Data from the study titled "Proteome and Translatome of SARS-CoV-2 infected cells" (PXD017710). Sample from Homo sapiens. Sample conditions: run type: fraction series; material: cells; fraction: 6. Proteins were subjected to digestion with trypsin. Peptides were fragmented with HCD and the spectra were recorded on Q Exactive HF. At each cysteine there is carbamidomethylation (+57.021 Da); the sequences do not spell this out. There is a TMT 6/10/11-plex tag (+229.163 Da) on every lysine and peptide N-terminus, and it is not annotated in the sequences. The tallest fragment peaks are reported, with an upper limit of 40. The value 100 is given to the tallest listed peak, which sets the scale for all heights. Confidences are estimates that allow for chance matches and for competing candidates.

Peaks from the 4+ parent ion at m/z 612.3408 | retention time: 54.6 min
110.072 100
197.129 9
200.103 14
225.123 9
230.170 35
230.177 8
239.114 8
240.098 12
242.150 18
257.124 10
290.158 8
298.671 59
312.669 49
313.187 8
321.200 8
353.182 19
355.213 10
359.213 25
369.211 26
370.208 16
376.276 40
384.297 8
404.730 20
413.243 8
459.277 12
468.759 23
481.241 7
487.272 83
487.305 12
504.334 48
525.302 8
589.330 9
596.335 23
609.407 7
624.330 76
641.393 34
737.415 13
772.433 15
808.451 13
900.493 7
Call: EQHLAQLQQLQQMHQK (0.99)
Mods: only the fixed ones | Calculated monoisotopic mass: 2445.3316 Da | Precursor error: +1.0 ppm | Matched intensity: 81% | Bonds covered: 13 of 15 | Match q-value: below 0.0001 | Protein's organism: Homo sapiens | Precursor neutral mass: 2445.334 Da | Order taken from the database: Q9-Q11
Fragment assignments:
110.072 100 immonium H
197.129 9 unassigned
200.103 14 internal-AQ
225.123 9 unassigned
230.170 35 whole tag
230.177 8 unassigned
239.114 8 unassigned
240.098 12 unassigned
242.150 18 internal-QL
257.124 10 internal-QQ
290.158 8 unassigned
298.671 59 unassigned
312.669 49 b3^2+
313.187 8 internal-LAQ
321.200 8 y3^2+
353.182 19 unassigned
355.213 10 unassigned
359.213 25 b1
369.211 26 b4^2+
370.208 16 internal-QLQ
376.276 40 y1
384.297 8 unassigned
404.730 20 b5^2+
413.243 8 unassigned
459.277 12 a2
468.759 23 b6^2+
481.241 7 unassigned
487.272 83 b2
487.305 12 y2-NH3
504.334 48 y2
525.302 8 b7^2+
589.330 9 b8^2+
596.335 23 a3
609.407 7 unassigned
624.330 76 b3
641.393 34 y3
737.415 13 b4
772.433 15 y4
808.451 13 b5
900.493 7 y5